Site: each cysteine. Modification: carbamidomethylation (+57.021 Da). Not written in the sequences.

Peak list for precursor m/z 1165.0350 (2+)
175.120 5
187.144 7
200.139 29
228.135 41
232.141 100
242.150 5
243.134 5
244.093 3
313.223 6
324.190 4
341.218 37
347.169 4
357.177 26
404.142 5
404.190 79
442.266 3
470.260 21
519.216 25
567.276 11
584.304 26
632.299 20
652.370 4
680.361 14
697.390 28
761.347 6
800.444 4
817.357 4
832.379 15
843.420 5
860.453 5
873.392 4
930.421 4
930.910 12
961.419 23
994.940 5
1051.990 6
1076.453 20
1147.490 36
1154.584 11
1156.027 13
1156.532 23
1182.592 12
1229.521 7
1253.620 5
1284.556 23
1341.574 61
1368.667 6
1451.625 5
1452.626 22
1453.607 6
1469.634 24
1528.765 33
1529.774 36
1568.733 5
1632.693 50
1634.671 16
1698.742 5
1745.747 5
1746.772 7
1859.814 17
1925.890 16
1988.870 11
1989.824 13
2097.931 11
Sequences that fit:
* NLLENIYQGHADEAEIDGDGR | 99%
Monoisotopic mass: 2328.0618 Da
Share of listed intensity explained: 84%
Bond coverage: 19 of 20
Observed mass: 2328.055 Da
Peak annotations: 175.120 y_1; 200.139 a_2; 228.135 b_2; 232.141 y_2; 243.134 internal LE; 244.093 internal EN; 313.223 a_3; 324.190 b_3-NH3; 341.218 b_3; 347.169 y_3; 357.177 internal LEN; 404.190 y_4; 442.266 a_4; 470.260 b_4; 519.216 y_5; 567.276 b_5-NH3; 584.304 b_5; 632.299 y_6; 680.361 b_6-NH3; 697.390 b_6; 761.347 y_7; 832.379 y_8; 843.420 b_7-NH3; 860.453 b_7; 873.392 y_16++; 930.421 y_17++; 961.419 y_9; 994.940 y_18++; 1076.453 y_10; 1147.490 y_11; 1156.027 prec-H2O++; 1156.532 prec-NH3++; 1182.592 b_10; 1253.620 b_11; 1284.556 y_12; 1341.574 y_13; 1368.667 b_12; 1451.625 y_14-H2O; 1452.626 y_14-NH3; 1469.634 y_14; 1568.733 b_14; 1632.693 y_15; 1745.747 y_16; 1859.814 y_17; 1925.890 b_17; 1988.870 y_18; 2097.931 b_19

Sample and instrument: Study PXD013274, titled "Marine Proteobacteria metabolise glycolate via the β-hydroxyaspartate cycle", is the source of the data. Sample organism: Paracoccus denitrificans PD1222. Recorded for this sample: strain: PD1222; material: cells; time: mid-exponential phase; extract: SDS lysate, tryptic peptides (SP3). Proteins were cut into peptides with trypsin. Which instrument? Q Exactive.